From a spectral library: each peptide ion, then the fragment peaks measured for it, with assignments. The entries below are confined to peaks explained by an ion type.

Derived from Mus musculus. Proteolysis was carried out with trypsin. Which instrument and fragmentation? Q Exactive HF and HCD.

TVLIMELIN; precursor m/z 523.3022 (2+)
133.061:1.000 y1
173.129:0.515 a2
199.180:0.161 int(LI-CO)
201.123:0.371 b2
213.160:0.041 int(VL)
215.139:0.037 int(EL-CO)
217.137:0.059 int(IM-CO)
227.175:0.127 int(LI)
229.118:0.062 y2-NH3
243.133:0.046 int(EL)
245.132:0.053 int(IM)
246.145:0.111 y2
261.090:0.227 int(ME)
296.197:0.097 b3-H2O
314.207:0.307 b3
326.243:0.038 int(VLI)
356.219:0.047 int(ELI)
374.174:0.270 int(IME)
399.296:0.039 a4
409.281:0.064 b4-H2O
427.292:0.118 b4
487.259:0.159 int(LIME)
540.323:0.048 b5-H2O
558.330:0.037 b5
669.359:0.110 b6-H2O
687.374:0.060 b6
Posterior probability: 99%

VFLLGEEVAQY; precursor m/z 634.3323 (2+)
120.081:1.000 immonium F
136.076:0.404 immonium Y
143.118:0.092 int(LG-CO)
171.113:0.187 int(LG)
182.081:0.334 y1
187.071:0.079 int(GE)
199.180:0.074 int(LL-CO)
200.103:0.202 int(AQ)
219.149:0.338 a2
227.175:0.068 int(LL)
233.165:0.151 int(FL-CO)
247.144:0.399 b2
261.159:0.158 int(FL)
292.129:0.236 y2-H2O
293.111:0.211 y2-NH3
300.155:0.079 int(LGE)
310.139:0.066 y2
316.113:0.098 int(GEE)
360.228:0.194 b3
415.181:0.053 int(GEEV)
429.197:0.053 int(LGEE)
788.418:0.077 b7
Posterior probability: 99%

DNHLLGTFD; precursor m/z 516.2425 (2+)
120.081:1.000 immonium F
134.045:0.125 y1
281.113:0.165 y2
284.196:0.042 int(LLG)
349.125:0.057 b3-H2O
367.136:0.264 b3
452.226:0.048 a4
463.197:0.041 b4-NH3
480.220:0.182 b4
593.305:0.082 b5
733.364:0.102 b7-H2O
Posterior probability: 99%